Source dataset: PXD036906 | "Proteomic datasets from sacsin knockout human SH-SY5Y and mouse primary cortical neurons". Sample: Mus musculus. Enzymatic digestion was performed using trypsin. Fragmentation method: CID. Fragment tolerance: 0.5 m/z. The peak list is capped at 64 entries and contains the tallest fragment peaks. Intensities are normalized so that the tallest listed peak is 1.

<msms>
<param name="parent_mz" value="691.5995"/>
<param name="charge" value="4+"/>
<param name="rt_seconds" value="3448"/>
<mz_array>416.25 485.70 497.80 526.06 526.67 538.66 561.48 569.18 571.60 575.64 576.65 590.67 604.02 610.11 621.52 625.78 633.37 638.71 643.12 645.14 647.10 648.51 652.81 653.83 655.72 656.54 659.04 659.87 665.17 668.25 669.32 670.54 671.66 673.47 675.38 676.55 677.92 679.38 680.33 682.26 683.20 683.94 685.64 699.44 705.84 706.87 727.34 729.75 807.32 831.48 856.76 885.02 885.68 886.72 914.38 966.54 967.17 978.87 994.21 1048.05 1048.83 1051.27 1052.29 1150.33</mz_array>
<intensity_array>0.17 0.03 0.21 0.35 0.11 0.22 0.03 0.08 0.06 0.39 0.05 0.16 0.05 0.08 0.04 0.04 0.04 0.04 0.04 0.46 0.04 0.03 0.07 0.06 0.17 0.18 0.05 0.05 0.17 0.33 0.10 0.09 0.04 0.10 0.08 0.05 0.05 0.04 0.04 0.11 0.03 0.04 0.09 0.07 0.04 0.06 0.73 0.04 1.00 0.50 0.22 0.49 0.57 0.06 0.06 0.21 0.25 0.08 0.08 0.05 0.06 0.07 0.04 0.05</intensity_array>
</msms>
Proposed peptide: (tmt)-EPLVYYGVC(cam)PVYEDGPVRHER, 90%
Modified residues: a TMT 6/10/11-plex tag on the N-terminus and carbamidomethylation on C9; Theoretical neutral mass: 2762.3689 Da; Error: -0.0 ppm; Share of listed intensity explained: 51%; Bond coverage: 7 of 20; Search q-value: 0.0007; From protein: Ankyrin repeat and LEM domain-containing protein 2 (Ankle2, Q6P1H6); Organism: Mus musculus; Observed mass: 2762.369 Da
Assignments: [(727.34, "y12^2"), (807.32, "y13^2"), (856.76, "y14^2"), (885.68, "y15^2"), (590.67, "y15^3"), (967.17, "y16^2"), (645.14, "y16^3"), (569.18, "b3"), (668.25, "b4"), (831.48, "b5"), (416.25, "b5^2"), (497.80, "b6^2"), (669.32, "b4 iso1")]